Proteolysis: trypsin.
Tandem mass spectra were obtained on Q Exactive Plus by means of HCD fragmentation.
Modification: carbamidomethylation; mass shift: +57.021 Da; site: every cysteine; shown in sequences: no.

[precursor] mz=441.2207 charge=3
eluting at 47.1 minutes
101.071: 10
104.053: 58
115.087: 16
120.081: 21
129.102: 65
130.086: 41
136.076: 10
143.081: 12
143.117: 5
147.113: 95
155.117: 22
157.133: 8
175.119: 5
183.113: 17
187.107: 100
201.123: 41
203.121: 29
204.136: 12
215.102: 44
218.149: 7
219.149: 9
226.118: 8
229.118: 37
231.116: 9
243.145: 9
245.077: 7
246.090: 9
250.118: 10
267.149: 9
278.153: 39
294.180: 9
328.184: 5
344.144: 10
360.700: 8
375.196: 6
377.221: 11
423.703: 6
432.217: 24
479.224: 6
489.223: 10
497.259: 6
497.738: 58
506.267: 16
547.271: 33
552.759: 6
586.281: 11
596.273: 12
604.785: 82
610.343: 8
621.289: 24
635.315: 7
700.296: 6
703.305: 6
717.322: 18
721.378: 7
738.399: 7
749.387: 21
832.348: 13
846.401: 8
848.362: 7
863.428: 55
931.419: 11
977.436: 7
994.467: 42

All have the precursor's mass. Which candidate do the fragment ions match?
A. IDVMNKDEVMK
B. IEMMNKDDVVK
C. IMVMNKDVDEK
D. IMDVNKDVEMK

Choose A, IDVMNKDEVMK.

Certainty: confident
Fragment annotation: 147.113 y(1)+, 278.153 y(2)+, 377.221 y(3)+, 506.267 y(4)+, 621.289 y(5)+, 749.387 y(6)+, 375.196 y(6)++, 863.428 y(7)+, 432.217 y(7)++, 994.467 y(8)+, 497.738 y(8)++, 547.271 y(9)++, 604.785 y(10)++, 229.118 b(2)+, 328.184 b(3)+, 129.102 y(1)-H2O+, 130.086 y(1)-NH3+, 846.401 y(7)-NH3+, 423.703 y(7)-NH3++, 977.436 y(8)-NH3+, 489.223 y(8)-NH3++, 596.273 y(10)-NH3++, 201.123 a(2)+, 187.107 internal DV-CO, 203.121 internal VM-CO, 215.102 internal DV, 231.116 internal VM, 243.145 internal NK, 245.077 internal DE, 246.090 internal MN, 344.144 internal DEV, 104.053 immonium M